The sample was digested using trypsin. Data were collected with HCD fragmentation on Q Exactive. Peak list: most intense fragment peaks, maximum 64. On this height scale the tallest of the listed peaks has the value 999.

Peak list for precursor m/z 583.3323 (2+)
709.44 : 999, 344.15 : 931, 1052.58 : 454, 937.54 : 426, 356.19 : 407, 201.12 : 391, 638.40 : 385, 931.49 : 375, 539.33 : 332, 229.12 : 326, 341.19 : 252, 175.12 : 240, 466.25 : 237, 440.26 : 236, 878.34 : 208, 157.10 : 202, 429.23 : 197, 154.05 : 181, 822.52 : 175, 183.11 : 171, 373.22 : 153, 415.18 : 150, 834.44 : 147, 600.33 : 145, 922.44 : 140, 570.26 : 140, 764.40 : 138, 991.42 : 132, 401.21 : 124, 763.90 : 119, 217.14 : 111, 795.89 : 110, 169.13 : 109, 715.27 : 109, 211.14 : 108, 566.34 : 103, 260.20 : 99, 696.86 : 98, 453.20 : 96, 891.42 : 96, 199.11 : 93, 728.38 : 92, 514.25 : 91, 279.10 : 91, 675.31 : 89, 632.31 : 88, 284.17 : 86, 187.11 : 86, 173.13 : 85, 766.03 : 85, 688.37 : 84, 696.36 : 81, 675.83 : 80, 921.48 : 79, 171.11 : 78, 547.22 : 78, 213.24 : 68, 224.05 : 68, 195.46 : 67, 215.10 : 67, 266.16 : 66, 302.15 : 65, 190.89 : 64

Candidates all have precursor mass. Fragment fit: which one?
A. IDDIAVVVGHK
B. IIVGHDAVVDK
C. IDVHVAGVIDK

Candidate A.

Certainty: firm
Marked peaks: 709.44 = y7; 344.15 = b3; 1052.58 = y10; 937.54 = y9; 201.12 = a2; 638.40 = y6; 539.33 = y5; 229.12 = b2; 341.19 = y3; 440.26 = y4; 157.10 = VG internal; 822.52 = y8; 415.18 = DDIA internal; 284.17 = y2; 171.11 = AV internal; 266.16 = y2-H2O